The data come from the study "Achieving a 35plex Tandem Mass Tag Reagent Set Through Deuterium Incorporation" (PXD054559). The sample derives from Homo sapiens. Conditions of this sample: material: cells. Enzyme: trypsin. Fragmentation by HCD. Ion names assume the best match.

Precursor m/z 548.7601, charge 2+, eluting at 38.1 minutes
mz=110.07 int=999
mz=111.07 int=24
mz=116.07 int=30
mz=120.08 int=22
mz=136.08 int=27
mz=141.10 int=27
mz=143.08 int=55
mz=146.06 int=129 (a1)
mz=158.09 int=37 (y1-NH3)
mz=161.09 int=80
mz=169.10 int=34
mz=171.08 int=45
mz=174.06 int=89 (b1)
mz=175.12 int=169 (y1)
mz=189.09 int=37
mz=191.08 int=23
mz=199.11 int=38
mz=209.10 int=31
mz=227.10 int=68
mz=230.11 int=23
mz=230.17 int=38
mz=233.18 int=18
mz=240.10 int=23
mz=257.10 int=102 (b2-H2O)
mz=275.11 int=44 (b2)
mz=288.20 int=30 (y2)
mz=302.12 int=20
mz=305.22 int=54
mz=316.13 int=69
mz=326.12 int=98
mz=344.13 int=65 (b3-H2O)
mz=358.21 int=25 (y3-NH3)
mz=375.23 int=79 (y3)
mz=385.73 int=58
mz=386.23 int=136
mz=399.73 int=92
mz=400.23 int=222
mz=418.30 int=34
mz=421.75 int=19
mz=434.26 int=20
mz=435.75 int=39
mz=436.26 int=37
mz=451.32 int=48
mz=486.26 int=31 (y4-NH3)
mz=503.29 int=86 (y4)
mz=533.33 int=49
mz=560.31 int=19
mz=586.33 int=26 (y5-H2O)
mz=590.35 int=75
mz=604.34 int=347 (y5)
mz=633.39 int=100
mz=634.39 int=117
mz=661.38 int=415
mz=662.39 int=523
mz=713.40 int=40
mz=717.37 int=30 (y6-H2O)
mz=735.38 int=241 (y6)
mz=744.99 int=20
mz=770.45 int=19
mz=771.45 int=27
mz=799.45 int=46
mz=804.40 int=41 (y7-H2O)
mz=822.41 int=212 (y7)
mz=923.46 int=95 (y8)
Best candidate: (+42.01)-MTSMTQSLR
ID confidence: secure, 99%
Precursor mass error: +0.3 ppm | Protein's organism: Homo sapiens | Observed mass: 1095.506 Da | Order taken from the database: none